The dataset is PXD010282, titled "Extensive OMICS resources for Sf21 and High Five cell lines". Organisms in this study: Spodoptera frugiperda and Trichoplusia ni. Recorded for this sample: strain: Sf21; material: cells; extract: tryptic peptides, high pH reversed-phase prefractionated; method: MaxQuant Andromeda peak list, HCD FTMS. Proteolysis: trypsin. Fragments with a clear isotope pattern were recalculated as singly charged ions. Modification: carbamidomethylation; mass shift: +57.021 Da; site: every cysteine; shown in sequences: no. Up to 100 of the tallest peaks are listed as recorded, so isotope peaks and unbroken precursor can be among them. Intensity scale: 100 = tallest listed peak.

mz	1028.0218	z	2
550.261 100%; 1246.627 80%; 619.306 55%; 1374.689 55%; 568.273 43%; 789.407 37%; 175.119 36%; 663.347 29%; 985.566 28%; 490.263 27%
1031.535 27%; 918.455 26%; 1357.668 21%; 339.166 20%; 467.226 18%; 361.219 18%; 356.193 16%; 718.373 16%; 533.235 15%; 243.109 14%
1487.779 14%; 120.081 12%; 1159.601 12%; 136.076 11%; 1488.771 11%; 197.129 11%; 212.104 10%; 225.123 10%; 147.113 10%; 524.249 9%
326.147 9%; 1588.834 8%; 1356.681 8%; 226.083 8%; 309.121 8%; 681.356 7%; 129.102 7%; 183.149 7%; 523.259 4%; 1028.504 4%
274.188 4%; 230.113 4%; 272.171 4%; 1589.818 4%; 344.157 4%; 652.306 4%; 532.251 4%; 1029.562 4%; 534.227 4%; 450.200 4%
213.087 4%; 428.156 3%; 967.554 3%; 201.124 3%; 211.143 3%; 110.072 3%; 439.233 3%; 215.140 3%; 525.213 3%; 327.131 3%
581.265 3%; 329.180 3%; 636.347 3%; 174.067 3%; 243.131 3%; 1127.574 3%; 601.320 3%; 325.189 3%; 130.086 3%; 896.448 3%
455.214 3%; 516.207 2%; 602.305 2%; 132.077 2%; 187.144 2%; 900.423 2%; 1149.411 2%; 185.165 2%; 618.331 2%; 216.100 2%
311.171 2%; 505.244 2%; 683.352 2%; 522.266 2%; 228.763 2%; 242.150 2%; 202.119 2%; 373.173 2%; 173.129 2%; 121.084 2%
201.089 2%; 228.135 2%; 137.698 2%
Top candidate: [-17.0265]-QLNQTLQSQLEAVEESVR [0.99]
Modifications: cyclisation to pyroglutamate on the N-terminus; Formula: C86H143N25O33; Precursor error: +0.5 ppm; Intensity explained: 76%; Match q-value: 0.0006; From protein: SFRICE_007288 (LOC118263283, A0A2H1V2J8); Species: Spodoptera frugiperda; Neutral mass: 2054.029 Da; Order not shown by the fragments: Q1-L2
Fragment ions:
175.119 y1
187.144 int(TL-CO)
197.129 a2
201.089 int(EA)
202.119 int(QT-CO)
212.104 int(QT-H2O)
215.140 int(TL)
216.100 int(QS)
225.123 b2
228.135 int(LN)
230.113 int(QT)
242.150 int(LQ)
243.109 int(NQ)
274.188 y2
311.171 a3
326.147 int(NQT-H2O)
329.180 int(LQS)
339.166 b3
344.157 int(NQT)
356.193 int(LNQ)
361.219 y3
439.233 a4
450.200 b4-NH3
467.226 b4
490.263 y4
550.261 b5-H2O
568.273 b5
619.306 y5
663.347 b6-H2O
681.356 b6
718.373 y6
789.407 y7
896.448 b8
918.455 y8
1031.535 y9
1159.601 y10
1246.627 y11
1356.681 y12-H2O
1357.668 y12-NH3
1374.689 y12
1487.779 y13
1488.771 y13 isotope